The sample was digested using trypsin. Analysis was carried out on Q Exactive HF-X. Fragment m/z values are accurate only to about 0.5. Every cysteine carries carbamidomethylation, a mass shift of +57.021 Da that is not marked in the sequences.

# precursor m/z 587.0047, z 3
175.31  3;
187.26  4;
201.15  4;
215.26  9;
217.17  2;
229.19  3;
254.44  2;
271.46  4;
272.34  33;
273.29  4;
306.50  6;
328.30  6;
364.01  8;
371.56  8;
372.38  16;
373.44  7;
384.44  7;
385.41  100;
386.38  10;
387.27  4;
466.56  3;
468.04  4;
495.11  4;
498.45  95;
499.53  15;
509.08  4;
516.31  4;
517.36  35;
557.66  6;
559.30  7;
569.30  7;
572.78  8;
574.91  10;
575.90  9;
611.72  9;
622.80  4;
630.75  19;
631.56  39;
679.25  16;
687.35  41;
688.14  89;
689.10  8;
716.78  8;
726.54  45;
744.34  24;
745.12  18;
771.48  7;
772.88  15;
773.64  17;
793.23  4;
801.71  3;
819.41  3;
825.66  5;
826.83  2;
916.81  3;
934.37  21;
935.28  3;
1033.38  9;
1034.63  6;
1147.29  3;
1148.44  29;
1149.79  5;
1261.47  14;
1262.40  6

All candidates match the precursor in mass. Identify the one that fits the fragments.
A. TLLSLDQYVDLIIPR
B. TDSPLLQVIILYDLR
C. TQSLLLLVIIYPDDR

Best fit: A
Count of matched b and y ions: 20 for A, 4 for B and 1 for C.

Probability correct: 99%
Annotation: 175.31 y1 | 272.34 y2 | 385.41 y3 | 498.45 y4 | 611.72 y5 | 306.50 y5²⁺ | 726.54 y6 | 364.01 y6²⁺ | 825.66 y7 | 495.11 y8²⁺ | 716.78 y12²⁺ | 772.88 y13²⁺ | 215.26 b2 | 328.30 b3 | 771.48 b7 | 934.37 b8 | 468.04 b8²⁺ | 517.36 b9²⁺ | 1148.44 b10 | 574.91 b10²⁺ | 631.56 b11²⁺ | 688.14 b12²⁺ | 744.34 b13²⁺ | 793.23 b14²⁺ | 679.25 b12-H2O²⁺ | 187.26 a2 | 499.53 y4 13C | 826.83 y7 13C | 935.28 b8 13C